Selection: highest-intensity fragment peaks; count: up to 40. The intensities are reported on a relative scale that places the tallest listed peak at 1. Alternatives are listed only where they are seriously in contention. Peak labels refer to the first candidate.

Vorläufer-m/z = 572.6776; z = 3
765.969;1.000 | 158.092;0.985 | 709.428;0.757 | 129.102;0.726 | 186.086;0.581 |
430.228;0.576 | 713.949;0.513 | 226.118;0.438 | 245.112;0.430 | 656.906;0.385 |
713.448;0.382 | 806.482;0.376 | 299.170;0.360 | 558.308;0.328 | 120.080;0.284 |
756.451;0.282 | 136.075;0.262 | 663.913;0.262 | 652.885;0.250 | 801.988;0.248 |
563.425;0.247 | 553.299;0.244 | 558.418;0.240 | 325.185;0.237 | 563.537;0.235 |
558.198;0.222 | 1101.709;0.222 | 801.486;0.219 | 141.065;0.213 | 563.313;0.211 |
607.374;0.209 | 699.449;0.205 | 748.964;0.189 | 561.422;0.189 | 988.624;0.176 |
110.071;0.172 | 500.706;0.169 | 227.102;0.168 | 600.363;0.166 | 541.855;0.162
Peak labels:
430.228: y4
652.885: y11(2+)
709.428: y12(2+) +L
765.969: y13(2+) +L
801.486: y14(2+) +A
186.086: b2 +NA
299.170: b3 +L
756.451: b13(2+)
158.092: a2
325.185: internal-VPQ
136.075: imm(Y)
801.988: y14(2+)+i
Suggested sequence: NALLVRYTKKVPQVS, 0.90
Molecular formula: C78H134N22O21
Calculated mass: 1715.0094 Da
Precursor mass error: +0.9 ppm
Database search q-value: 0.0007
Organism: Homo sapiens
Residues the ladder does not order: V5-V11, P12-Q13, V14-S15

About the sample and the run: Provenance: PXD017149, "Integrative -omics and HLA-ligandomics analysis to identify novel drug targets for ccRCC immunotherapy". Species: Homo sapiens. Recorded for this sample: material: tumor tissue; clinical group: clear cell renal cell carcinoma; extract: HLA class II peptides (Tü39 and L243 immunoprecipitation). Keep in mind that nobody digested this sample with a protease before measuring it. MS/MS on LTQ Orbitrap, fragmentation by HCD.